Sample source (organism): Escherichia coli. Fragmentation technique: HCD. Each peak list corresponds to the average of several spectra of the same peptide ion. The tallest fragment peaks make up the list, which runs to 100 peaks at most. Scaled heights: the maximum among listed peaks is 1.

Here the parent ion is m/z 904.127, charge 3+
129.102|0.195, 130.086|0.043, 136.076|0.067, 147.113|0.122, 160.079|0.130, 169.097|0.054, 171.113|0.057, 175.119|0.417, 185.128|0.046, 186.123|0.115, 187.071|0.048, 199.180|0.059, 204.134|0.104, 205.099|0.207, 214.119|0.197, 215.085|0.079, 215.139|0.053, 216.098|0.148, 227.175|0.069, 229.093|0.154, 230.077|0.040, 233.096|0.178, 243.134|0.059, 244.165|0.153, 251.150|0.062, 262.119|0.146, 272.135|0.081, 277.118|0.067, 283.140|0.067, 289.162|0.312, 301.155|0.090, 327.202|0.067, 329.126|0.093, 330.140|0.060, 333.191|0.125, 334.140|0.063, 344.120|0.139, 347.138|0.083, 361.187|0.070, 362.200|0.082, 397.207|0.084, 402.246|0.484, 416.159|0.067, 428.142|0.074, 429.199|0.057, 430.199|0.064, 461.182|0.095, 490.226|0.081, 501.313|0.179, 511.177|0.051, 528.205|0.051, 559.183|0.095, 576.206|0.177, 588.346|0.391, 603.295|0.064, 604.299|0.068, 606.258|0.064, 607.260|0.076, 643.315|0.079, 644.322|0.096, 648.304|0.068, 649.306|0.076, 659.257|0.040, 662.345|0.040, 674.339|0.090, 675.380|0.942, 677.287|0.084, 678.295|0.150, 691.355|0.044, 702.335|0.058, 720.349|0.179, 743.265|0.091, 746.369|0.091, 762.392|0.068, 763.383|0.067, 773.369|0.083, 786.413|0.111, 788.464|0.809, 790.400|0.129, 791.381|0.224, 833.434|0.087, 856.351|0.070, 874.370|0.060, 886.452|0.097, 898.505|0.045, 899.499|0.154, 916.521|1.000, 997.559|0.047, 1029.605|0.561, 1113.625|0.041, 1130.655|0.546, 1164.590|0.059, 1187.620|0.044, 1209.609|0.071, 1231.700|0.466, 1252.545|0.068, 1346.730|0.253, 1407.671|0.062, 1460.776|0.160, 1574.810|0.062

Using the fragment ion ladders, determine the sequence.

With m/z 904.127 and charge 3+, the precursor has a neutral mass of 2709.359 Da.

y ladder from the C-terminus, baseline water + proton = 19.018:
y1 175.119: +156.101 = R
y2 289.162: +114.043 = N
y3 402.246: +113.084 = L/I
y4 501.313: +99.067 = V
y5 588.346: +87.033 = S
y6 675.380: +87.034 = S
y7 788.464: +113.084 = L/I
y8 916.521: +128.057 = Q
y9 1029.605: +113.084 = L/I
y10 1130.655: +101.050 = T
y11 1231.700: +101.045 = T
y12 1346.730: +115.030 = D
y13 1460.776: +114.046 = N
y14 1574.810: +114.034 = N
What remains between the final y ion and the whole peptide (MH+)? 1135.56 = a gap, not read here

b series, reading in from the N-terminus, initial value a proton (1.007):
b ion 662.345: +661.338 = a gap, not read here
b ion 791.381: +129.036 = E

Across the two ladders, b 791.381 to the complement of y 1574.810: 345.18 = a gap, not read here

Partial sequence: [661.338 Da]E[345.18 Da]NNDTTLQLSSVLNR. L stands for leucine or isoleucine, which have the same mass.

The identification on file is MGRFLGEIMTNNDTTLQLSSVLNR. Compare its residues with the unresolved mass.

661.338: MGRFLG, 661.337 by calculation
345.18: IMT, 345.172 by calculation
The peptide's calculated mass is 2709.358 Da.

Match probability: 99%
Assignments:
171.11  int(LG)
175.12  y(1)
187.07  int(GE)
205.10  int(MT-CO)
215.09  int(MT-H2O)
215.14  int(TL)
216.10  int(TN)
229.09  int(NN)
230.08  int(ND)
233.10  int(MT)
243.13  int(EI)
272.14  y(2)-NH3
289.16  y(2)
327.20  int(VLN)
329.13  int(MTN-H2O)
330.14  int(TNN)
344.12  int(NND)
347.14  int(MTN)
402.25  y(3)
461.18  int(MTNN)
501.31  y(4)
588.35  y(5)
662.35  b(6)
675.38  y(6)
763.38  a(7)
773.37  b(7)-H2O
788.46  y(7)
791.38  b(7)
886.45  b(8)-H2O
898.51  y(8)-H2O
899.50  y(8)-NH3
916.52  y(8)
1029.61  y(9)
1113.63  y(10)-NH3
1130.66  y(10)
1231.70  y(11)
1346.73  y(12)
1460.78  y(13)
1574.81  y(14)